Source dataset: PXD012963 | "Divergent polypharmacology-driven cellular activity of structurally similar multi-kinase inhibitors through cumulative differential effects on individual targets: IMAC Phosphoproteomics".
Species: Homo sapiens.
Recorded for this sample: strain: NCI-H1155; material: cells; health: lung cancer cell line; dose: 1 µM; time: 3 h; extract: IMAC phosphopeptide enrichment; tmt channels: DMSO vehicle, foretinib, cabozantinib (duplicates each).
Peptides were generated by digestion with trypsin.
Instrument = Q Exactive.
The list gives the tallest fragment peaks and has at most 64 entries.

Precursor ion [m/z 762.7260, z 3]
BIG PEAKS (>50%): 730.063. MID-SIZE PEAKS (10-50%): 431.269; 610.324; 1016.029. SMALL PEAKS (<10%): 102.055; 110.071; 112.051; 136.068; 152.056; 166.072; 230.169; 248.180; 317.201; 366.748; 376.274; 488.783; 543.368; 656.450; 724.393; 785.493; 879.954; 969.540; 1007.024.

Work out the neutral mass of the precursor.
(m/z − 1.00728) × 3 = 2285.156 Da.

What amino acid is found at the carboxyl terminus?
Arginine, written R.

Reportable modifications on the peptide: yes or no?
Yes, specifically a TMT 6/10/11-plex tag on the N-terminus, phosphorylation on S6 and a TMT 6/10/11-plex tag on K12.

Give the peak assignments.
y4++ (366.748), y5++ +E (431.269), y6++ +D (488.783), y8++ +NE (610.324), b1+ +[TMT6plex]-S (317.201), b3+ +IL (543.368), b4+ +L (656.450), b5+ +E (785.493), y13-H3PO4++ (879.954), b7-H3PO4+ (969.540), precursor-H3PO4+++ (730.063), imm E (102.055), intact tag (230.169)

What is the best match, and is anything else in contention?
[TMT6plex]-SILLES[Phospho]DNEDEK[TMT6plex]LSR
Probability: 0.99
Close rivals: n/a

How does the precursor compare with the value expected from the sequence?
The m/z should be 762.7259 in theory, so the error is +0.2 ppm.